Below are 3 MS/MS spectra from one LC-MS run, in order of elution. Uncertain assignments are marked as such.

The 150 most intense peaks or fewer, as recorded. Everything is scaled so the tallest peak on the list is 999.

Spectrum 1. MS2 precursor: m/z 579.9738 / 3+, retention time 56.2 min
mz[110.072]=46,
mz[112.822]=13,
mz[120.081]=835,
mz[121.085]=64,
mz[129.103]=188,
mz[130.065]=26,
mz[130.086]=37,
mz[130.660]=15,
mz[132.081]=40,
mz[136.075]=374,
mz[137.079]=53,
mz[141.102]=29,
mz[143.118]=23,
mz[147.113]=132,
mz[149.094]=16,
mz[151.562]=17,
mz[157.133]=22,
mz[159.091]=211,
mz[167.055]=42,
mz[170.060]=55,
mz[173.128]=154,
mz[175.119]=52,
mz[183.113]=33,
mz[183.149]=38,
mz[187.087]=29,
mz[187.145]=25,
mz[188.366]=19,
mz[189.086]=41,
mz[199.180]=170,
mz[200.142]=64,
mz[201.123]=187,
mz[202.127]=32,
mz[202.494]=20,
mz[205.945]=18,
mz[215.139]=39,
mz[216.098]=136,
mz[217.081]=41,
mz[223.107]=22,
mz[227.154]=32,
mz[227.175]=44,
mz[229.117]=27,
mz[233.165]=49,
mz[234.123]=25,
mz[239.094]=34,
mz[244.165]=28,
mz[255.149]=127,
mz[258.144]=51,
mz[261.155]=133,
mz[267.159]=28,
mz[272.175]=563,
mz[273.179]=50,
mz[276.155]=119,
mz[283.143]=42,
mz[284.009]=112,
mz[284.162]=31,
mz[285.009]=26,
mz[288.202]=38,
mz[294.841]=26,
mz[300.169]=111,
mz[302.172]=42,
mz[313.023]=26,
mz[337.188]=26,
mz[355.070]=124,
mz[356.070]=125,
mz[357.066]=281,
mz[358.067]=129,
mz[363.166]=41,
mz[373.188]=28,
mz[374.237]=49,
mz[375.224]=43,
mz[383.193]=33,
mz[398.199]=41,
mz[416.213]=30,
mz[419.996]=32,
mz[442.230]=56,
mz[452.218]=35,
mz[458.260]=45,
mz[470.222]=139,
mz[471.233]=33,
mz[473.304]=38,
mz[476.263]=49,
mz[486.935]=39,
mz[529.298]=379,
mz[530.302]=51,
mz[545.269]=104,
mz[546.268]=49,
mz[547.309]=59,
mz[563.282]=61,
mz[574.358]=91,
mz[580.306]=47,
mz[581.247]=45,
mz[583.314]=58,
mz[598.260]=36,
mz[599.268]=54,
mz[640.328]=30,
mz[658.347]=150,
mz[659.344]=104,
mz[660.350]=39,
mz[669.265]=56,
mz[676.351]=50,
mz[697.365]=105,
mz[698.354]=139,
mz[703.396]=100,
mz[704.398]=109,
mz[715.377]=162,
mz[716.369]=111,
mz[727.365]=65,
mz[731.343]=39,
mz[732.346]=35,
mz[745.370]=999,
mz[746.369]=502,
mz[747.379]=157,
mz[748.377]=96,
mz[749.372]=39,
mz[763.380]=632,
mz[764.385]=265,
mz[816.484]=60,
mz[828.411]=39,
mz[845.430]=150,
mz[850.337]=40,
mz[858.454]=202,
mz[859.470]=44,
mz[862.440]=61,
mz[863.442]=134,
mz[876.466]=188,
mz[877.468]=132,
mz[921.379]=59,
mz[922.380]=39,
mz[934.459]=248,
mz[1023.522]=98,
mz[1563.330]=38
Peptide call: WISLTNFISEATVEK
Chance of being right: 0.99
Measured neutral mass: 1736.900 Da
Fragment matches: y7-H2O (745.370) | immonium F (120.081) | y7 (763.380) | a2 (272.175) | y7-H2O M+1 (746.369) | y5-H2O (529.298) | y7 M+1 (764.385) | immonium W (159.091) | y8-H2O (858.454) | y1-H2O (129.103) | y8 (876.466) | int. IS (201.123) | b6 (715.377) | y7-H2O M+2 (747.379) | int. IS-CO (173.128) | b7-NH3 (845.430) | y6-H2O (658.347) | b6-NH3 (698.354) | int. TN (216.098) | y1 (147.113) | y8 M+1 (877.468) | y2 (276.155) | b2 (300.169) | b6-H2O (697.365) | y6-H2O M+1 (659.344) | y9 (1023.522) | y7-H2O M+3 (748.377) | immonium F M+1 (121.085) | b7 (862.440) | y5 (547.309) | b5-H2O (583.314) | y2-H2O (258.144) | y5-H2O M+1 (530.302) | a2 M+1 (273.179) | y6 (676.351) | y4 (476.263) | y4-H2O (458.260) | y3 (375.224) | int. SLT (302.172) | int. SE-CO (189.086) | int. SE (217.081) | int. TNF (363.166) | y6-H2O M+2 (660.350) | int. LT (215.139) | y1-NH3 (130.086) | int. IS-H2O (183.113) | int. IS M+1 (202.127) | int. SLT-H2O (284.162) | int. SLTN (416.213) | y7-H2O^2 (373.188) | int. VE (229.117) | int. LT-CO (187.145)

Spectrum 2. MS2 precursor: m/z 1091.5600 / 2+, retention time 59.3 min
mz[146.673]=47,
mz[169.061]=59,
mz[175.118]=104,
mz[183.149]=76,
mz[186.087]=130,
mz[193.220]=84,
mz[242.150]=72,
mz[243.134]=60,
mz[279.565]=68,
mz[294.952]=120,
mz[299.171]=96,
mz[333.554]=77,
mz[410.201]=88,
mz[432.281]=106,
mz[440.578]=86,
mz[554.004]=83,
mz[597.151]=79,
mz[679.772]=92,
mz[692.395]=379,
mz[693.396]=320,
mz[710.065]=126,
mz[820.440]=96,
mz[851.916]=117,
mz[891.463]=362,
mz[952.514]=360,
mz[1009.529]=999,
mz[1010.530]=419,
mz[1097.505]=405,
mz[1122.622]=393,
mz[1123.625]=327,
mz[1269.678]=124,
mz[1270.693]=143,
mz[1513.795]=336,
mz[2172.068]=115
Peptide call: ANLQELDQFLGPYPYATLK picked at isotope +1
Chance of being right: 0.40
Alternative assignments: ANLQ(+0.98)ELDQFLGPYPYATLK, 0.25; ANLQELDQ(+0.98)FLGPYPYATLK, 0.20
Measured neutral mass: 2181.105 Da (M+1 peak)
Fragment matches for the leading candidate: y9 (1009.529) | y9 M+1 (1010.530) | y10 (1122.622) | y6 (692.395) | y8 (952.514) | y10 M+1 (1123.625) | y6 M+1 (693.396) | b2 (186.087) | y11 (1269.678) | y4 (432.281) | b3 (299.171) | b4-NH3 (410.201) | int. LQ (242.150) | int. EL (243.134) | b2-NH3 (169.061)

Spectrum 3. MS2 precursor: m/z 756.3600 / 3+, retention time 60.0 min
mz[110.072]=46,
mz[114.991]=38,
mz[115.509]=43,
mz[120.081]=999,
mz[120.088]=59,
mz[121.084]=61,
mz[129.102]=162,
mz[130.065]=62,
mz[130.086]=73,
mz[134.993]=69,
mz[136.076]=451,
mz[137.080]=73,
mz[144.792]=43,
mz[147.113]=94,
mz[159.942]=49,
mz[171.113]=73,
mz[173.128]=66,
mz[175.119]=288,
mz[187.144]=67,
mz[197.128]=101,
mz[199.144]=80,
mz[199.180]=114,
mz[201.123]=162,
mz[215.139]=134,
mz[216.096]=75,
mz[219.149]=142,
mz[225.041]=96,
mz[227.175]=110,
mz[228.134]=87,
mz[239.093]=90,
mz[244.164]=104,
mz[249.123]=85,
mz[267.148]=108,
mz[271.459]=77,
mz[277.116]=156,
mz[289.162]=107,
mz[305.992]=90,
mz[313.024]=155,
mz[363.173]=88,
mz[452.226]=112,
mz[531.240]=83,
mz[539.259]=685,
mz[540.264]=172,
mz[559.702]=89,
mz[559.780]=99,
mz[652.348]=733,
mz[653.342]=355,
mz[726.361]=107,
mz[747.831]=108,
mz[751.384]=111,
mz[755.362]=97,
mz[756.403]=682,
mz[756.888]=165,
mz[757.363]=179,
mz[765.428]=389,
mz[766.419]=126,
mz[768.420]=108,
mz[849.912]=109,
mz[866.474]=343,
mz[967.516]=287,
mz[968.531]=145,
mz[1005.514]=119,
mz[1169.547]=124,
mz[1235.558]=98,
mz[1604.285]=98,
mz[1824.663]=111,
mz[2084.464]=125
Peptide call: VFDFELSSQDMTTLLSYNR picked at isotope +1
Chance of being right: 0.85
Measured neutral mass: 2266.058 Da (M+1 peak)
Fragment matches: immonium F (120.081) | y5 (652.348) | y4 (539.259) | immonium Y (136.076) | y6 (765.428) | y7 (866.474) | y1 (175.119) | y8 (967.516) | y4 M+1 (540.264) | int. LS (201.123) | a2 (219.149) | int. TL (215.139) | int. LL-CO (199.180) | y3 (452.226) | int. LL (227.175) | y2 (289.162) | int. TL-H2O (197.128) | int. SQ (216.096) | immonium Y M+1 (137.080) | int. TL-CO (187.144) | int. LS-CO (173.128) | immonium F M+1 (121.084)

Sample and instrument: The sample was taken from Homo sapiens. For digestion, trypsin was used. Fragmented using HCD.